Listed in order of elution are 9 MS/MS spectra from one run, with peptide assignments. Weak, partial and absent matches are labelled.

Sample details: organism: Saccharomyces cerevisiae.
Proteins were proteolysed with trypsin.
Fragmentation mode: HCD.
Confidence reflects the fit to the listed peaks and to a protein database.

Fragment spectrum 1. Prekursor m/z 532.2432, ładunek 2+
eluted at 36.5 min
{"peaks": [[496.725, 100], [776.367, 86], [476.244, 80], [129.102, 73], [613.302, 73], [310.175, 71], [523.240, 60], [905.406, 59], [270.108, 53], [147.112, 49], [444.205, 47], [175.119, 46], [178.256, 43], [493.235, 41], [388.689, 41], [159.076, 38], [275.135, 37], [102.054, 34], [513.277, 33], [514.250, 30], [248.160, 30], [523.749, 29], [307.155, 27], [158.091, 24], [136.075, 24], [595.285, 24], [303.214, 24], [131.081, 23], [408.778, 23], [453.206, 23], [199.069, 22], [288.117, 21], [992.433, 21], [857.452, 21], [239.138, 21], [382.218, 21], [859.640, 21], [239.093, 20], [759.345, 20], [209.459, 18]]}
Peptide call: ASEYHNNTK
Certainty: secure, 99%
Backbone bonds with an ion: 7 of 8
Peak identities: E immonium (102.054); y1-H2O (129.102); a2 (131.081); Y immonium (136.075); y1 (147.112); b2 (159.076); y2 (248.160); b3-H2O (270.108); b3 (288.117); y5(2+) (307.155); y6(2+) (388.689); y7-H2O(2+) (444.205); y7(2+) (453.206); y4 (476.244); y8(2+) (496.725); precursor-H2O(2+) (523.240); y5-H2O (595.285); y5 (613.302); y6-NH3 (759.345); y6 (776.367); y7 (905.406); y8 (992.433)

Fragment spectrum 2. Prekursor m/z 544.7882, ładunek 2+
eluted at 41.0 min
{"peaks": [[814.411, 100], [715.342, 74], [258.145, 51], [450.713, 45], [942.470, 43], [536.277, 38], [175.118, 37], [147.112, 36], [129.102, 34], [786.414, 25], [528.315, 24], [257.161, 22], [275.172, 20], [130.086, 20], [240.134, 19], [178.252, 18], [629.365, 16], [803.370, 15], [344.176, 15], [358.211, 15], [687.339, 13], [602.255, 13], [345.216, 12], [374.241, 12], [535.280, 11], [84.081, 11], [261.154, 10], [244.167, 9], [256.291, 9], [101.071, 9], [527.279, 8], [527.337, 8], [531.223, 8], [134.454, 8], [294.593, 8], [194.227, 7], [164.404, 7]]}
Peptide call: SGDRDAIVQK
Certainty: secure, 99%
Backbone bonds with an ion: 5 of 9
Peak identities: K-NH3 immonium (84.081); Q immonium (101.071); y1-H2O (129.102); y1-NH3 (130.086); y1 (147.112); y2-H2O (257.161); y2-NH3 (258.145); y2 (275.172); y3 (374.241); b5 (531.223); precursor-NH3(2+) (536.277); b6 (602.255); b7 (715.342); a8 (786.414); b8 (814.411); b9 (942.470)

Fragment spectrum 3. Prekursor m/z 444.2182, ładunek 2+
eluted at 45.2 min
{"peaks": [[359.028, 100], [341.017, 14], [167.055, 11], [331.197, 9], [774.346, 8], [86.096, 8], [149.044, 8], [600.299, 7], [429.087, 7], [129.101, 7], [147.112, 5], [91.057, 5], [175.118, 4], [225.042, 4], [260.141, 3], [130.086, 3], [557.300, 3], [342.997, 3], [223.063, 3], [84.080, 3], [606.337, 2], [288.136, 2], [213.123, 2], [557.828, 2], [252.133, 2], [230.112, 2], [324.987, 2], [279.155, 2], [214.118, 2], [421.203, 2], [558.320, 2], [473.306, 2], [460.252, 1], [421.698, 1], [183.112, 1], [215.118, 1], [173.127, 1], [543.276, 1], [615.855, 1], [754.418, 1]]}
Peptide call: IC[+71.0371]GPDPSK
Certainty: uncertain, 45%
Runners-up: LC[+71.0371]GPDPSK, uncertain, 45%
I/L variants: identical fragment masses.
Peak identities for the leading candidate: K-NH3 immonium (84.080); L/I immonium (86.096); y1-H2O (129.101); y1-NH3 (130.086); y1 (147.112); a2 (260.141); b2 (288.136); y3 (331.197); y5 (543.276); y6 (600.299); y7 (774.346)

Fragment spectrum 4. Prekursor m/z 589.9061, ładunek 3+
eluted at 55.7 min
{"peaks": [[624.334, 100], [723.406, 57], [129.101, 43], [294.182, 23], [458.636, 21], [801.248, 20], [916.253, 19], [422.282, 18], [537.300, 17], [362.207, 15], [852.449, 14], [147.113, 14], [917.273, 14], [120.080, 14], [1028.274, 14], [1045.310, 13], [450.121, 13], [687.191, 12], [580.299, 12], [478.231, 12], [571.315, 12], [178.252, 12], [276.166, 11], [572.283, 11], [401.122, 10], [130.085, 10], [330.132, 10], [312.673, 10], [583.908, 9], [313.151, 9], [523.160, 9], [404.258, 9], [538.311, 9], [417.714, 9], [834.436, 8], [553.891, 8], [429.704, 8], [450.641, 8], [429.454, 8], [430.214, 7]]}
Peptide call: FKNEDNDEVSDKFK with an iron(III) ion in place of three protons (+52.911 Da) (unlocalised)
Certainty: probable, 90%
Peak identities: F immonium (120.080); y1-H2O (129.101); y1-NH3 (130.085); y1 (147.113); b2 (276.166); y2 (294.182); y5(2+) (312.673); y6(2+) (362.207); b6(2+) (401.122); y7-H2O(2+) (417.714); y3 (422.282); b7-NH3(2+) (450.121); b7(2+) (458.636); SDKF internal (478.231); b8(2+) (523.160); y4 (537.300); precursor-H2O(3+) (583.908); y5 (624.334); b5 (687.191); y6 (723.406); b6 (801.248); y7-H2O (834.436); y7 (852.449); b7 (916.253); b8-NH3 (1028.274); b8 (1045.310)

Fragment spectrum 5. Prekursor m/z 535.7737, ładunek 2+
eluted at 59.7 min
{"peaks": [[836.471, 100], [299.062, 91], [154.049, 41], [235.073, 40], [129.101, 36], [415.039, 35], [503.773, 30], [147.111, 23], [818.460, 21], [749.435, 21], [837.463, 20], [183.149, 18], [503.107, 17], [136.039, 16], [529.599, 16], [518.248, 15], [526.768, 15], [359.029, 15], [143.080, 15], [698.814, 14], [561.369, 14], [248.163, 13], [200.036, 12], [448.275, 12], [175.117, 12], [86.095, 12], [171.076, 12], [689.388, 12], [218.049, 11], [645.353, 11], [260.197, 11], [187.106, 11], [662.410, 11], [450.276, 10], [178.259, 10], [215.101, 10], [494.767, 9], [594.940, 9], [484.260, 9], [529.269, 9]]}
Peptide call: SM[Oxidation]SSTLSLTK
Certainty: secure, 99%
Backbone bonds with an ion: 7 of 9
Peak identities: L/I immonium (86.095); y1-H2O (129.101); y1 (147.111); b2-CH4SO (171.076); b2 (235.073); y2 (248.163); y4 (448.275); precursor-CH4SO(2+) (503.773); precursor-H2O(2+) (526.768); y5 (561.369); y6 (662.410); y7 (749.435); y8-H2O (818.460); y8 (836.471)

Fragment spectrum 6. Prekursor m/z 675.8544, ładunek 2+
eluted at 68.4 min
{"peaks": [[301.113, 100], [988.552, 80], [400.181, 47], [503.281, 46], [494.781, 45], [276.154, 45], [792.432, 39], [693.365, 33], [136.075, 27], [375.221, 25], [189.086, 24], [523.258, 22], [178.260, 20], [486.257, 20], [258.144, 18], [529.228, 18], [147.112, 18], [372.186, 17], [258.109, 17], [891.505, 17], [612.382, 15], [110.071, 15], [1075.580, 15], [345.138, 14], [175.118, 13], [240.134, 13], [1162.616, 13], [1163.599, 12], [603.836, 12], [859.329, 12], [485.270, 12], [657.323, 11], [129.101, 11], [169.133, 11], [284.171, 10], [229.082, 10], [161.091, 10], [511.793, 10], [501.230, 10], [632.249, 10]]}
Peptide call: TSSSPVVK[Acetyl]SFNR
Certainty: probable, 90%
Backbone bonds with an ion: 8 of 11
Peak identities: a2 (161.091); y1 (175.118); b2 (189.086); b3-H2O (258.109); b4-H2O (345.138); y8(2+) (494.781); y4 (523.258); y5 (693.365); y6 (792.432); y7 (891.505); y8 (988.552); y9 (1075.580); y10 (1162.616)

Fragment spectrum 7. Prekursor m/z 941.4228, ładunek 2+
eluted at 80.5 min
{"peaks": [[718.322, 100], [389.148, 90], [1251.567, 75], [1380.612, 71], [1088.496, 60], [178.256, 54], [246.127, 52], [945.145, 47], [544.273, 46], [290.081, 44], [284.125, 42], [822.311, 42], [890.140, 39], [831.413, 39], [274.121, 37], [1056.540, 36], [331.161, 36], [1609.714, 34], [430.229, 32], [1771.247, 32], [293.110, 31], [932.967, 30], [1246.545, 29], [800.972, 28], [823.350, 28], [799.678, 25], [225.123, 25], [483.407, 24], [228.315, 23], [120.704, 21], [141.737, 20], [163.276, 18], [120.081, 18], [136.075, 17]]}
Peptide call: VC[+71.0371]DIEYEQLC[+71.0371]NVDS[-18.0106]K
Certainty: outside chance, 20%
Runners-up: VC[+71.0371]DIEYEQLC[+71.0371]NVD[-18.0106]SK, outside chance, 15%
Same sequence; the site is what is uncertain.
Peak identities for the leading candidate: Y immonium (136.075); a2 (246.127); b2 (274.121); VDS[-18.0106] internal (284.125); C[+71.0371]D internal (290.081); y3 (331.161); b3 (389.148); y4 (430.229); y5 (544.273); y6 (718.322); y9 (1088.496); y10 (1251.567); y11 (1380.612)

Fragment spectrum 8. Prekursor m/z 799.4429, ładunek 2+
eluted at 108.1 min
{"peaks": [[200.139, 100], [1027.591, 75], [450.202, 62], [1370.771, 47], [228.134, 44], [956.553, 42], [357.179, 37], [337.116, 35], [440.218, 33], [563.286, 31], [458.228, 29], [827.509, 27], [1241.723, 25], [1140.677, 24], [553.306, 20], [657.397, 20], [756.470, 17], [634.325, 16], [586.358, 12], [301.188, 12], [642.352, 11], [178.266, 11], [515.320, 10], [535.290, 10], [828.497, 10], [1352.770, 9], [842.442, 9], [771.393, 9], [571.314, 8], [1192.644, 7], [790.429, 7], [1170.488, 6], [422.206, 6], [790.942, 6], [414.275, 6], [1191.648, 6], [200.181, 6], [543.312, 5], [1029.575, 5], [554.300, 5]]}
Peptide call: LQN[Deamidated]TITEGPKAVPTK
Certainty: uncertain, 40%
Runners-up: LQ[Deamidated]NTITEGPKAVPTK, outside chance, 15%; LNQ[Deamidated]TITEGPKAVPTK, outside chance, 10%
Peak identities for the leading candidate: b3 (357.179); b4-H2O (440.218); b4 (458.228); y5 (515.320); b5-H2O (553.306); b5 (571.314); precursor-NH3(2+) (790.942); y10 (1027.591); y11 (1140.677); y12 (1241.723)

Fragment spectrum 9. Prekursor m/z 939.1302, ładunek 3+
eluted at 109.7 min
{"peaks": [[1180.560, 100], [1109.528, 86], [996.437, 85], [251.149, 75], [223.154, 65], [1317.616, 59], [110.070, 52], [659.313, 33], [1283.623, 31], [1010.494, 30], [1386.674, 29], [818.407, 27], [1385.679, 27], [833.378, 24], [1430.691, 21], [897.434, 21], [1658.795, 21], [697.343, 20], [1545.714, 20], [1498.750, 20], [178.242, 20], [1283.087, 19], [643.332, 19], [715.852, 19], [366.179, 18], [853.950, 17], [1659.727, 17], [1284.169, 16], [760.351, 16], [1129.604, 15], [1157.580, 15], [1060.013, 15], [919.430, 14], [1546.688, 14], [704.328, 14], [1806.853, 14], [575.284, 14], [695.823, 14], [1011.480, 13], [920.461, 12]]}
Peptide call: HLN[Deamidated]MTVAELFLDIHAIYEEQQGSR
Certainty: secure, 98%
Backbone bonds with an ion: 14 of 23
Peak identities: H immonium (110.070); a2 (223.154); b2 (251.149); b3 (366.179); y5 (575.284); y11(2+) (659.313); b6 (697.343); y6 (704.328); y12(2+) (715.852); b14(2+) (818.407); y7 (833.378); y8 (996.437); b9 (1010.494); y18(2+) (1060.013); y9 (1109.528); b10 (1157.580); y10 (1180.560); y11 (1317.616); b12 (1385.679); b12 M+1 (1386.674); y12 (1430.691); b13 (1498.750); y13 (1545.714); y14 (1658.795)